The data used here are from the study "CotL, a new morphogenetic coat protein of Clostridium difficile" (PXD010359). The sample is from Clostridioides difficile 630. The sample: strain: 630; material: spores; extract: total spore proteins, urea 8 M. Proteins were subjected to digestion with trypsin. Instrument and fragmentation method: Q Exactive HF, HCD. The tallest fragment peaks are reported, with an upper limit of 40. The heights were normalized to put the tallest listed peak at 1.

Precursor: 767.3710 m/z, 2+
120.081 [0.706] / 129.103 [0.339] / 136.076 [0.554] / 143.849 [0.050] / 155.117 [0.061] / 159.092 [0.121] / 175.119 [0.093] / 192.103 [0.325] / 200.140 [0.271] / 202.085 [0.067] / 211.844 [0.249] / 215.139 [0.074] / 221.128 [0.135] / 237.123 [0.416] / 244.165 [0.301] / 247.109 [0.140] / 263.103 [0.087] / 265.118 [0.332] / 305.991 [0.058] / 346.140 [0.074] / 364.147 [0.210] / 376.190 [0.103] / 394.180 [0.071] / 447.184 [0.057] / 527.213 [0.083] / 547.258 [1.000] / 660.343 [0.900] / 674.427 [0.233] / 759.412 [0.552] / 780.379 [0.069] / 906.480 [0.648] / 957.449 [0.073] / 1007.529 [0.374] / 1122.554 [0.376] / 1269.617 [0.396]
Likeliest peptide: YTFDTFVIGNSNR
Conf.: 0.99
Modifications: none
Chemical formula: C69H100N18O22
Source protein: Chromosomal replication initiator protein DnaA (dnaA, Q18C85)
Protein positions: 107-119
Species: Clostridioides difficile
Observed mass: 1532.727 Da
Labelled peaks:
| m/z | ion |
|---|---|
| 120.081 | imm. F |
| 136.076 | imm. Y |
| 175.119 | y1 |
| 237.123 | a2 |
| 247.109 | b2-18 |
| 263.103 | int(FD) |
| 265.118 | b2 |
| 346.140 | int(TFD-18) |
| 364.147 | int(TFD) |
| 376.190 | y3 |
| 394.180 | b3-18 |
| 527.213 | b4 |
| 547.258 | y5 |
| 660.343 | y6 |
| 759.412 | y7 |
| 906.480 | y8 |
| 1007.529 | y9 |
| 1122.554 | y10 |
| 1269.617 | y11 |